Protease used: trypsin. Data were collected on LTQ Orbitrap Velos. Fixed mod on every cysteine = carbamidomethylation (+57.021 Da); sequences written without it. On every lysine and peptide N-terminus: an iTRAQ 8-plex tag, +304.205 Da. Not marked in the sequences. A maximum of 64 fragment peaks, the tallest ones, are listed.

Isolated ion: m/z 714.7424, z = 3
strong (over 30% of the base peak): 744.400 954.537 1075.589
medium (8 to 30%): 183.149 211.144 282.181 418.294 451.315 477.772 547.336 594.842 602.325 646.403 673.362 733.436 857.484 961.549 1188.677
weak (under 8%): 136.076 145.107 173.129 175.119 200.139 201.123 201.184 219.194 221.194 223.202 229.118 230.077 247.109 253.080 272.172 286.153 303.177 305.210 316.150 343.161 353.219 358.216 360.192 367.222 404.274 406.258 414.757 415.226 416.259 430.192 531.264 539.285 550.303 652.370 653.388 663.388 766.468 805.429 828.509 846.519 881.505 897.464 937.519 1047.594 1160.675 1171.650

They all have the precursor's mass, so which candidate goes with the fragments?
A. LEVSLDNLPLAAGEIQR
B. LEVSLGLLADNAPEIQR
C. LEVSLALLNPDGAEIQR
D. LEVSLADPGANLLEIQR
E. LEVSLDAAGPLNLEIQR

A
Matching b and y ions: 17 for A, 8 for B, 9 for C, 8 for D and 9 for E.

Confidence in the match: 99%
Peak identities: y1 175.119, y2 303.177, y3 416.259, y5 602.325, y6 673.362, y7 744.400, y8 857.484, y9 954.537, y9(2+) 477.772, b1 418.294, b2 547.336, b3 646.403, b4 733.436, b5 846.519, b6 961.549, b7 1075.589, b8 1188.677, y2-NH3 286.153, y9-NH3 937.519, b5-H2O 828.509, b8-NH3 1171.650, a7 1047.594, a8 1160.675, internal-SL-CO 173.129, internal-LP-CO 183.149, internal-SL 201.123, internal-LP 211.144, internal-EV 229.118, internal-DN 230.077, internal-PLA 282.181, internal-EVS 316.150, internal-LDN 343.161, internal-PLAA 353.219, internal-SLDN 430.192, internal-PLAAGE 539.285, cleaved tag 305.210